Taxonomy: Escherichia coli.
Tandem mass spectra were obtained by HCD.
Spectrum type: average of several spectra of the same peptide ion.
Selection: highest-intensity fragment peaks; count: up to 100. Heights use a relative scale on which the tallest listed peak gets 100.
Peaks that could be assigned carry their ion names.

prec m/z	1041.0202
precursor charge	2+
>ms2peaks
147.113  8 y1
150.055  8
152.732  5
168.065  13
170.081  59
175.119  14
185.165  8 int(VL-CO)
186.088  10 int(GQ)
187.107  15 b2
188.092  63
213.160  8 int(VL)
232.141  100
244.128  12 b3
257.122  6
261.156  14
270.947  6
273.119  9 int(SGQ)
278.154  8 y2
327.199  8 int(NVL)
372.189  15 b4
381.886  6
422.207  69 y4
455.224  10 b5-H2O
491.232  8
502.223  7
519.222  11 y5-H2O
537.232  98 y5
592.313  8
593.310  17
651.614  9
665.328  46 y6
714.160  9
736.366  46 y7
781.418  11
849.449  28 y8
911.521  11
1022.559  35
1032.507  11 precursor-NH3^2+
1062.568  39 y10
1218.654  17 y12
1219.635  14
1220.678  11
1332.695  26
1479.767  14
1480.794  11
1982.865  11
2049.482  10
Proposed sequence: VSGQTQFN[Deamidated]GVNVLAKDGSMK 0.75; alternatively VSGQTQ[Deamidated]FNGVNVLAKDGSMK 0.25